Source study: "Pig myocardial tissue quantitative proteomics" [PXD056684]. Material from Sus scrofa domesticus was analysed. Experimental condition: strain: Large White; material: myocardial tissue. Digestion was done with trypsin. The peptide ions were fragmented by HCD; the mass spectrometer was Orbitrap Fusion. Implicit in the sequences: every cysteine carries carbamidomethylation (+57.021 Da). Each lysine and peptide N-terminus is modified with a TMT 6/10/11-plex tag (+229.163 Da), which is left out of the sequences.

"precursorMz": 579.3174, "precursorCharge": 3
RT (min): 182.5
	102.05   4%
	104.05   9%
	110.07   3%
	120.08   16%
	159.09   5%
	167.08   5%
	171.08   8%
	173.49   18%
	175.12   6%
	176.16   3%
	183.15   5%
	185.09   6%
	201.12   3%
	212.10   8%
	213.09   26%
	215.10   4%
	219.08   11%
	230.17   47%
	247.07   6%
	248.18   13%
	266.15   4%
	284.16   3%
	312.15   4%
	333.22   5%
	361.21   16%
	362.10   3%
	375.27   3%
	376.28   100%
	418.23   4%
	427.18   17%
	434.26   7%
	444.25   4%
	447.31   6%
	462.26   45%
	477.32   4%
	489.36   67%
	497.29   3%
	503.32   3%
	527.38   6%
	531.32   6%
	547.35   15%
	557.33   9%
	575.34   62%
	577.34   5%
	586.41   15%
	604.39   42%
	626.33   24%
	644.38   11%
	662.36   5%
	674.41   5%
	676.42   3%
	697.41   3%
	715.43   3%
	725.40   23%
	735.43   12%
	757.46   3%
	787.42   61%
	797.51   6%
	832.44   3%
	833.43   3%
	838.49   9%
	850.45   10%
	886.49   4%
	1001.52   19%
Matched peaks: Imm-M = 104.05 | int PD-CO = 185.09 | int PD = 213.09 | int DV = 215.10 | int DM-CO = 219.08 | cleaved tag = 230.17 | int DM = 247.07 | int PDV = 312.15 | a1 = 333.22 | b1 = 361.21 | int DMD = 362.10 | y1 = 376.28 | int PDVD = 427.18 | a2 = 434.26 | b2-H2O = 444.25 | b2 = 462.26 | y2 = 489.36 | a3 = 547.35 | b3-H2O = 557.33 | b3 = 575.34 | y3 = 604.39 | y4 = 735.43 | b5 = 787.42 | y5-H2O = 832.44 | y5-NH3 = 833.43 | y5 = 850.45 | b6 = 886.49 | b7 = 1001.52
ID: MTLPDVDMDLK
Confidence in the match: 0.99
Alternative assignments: none in contention
Monoisotopic mass: 1734.9302 Da | Explained intensity: 71% | Backbone bonds with an ion: 9 of 10 | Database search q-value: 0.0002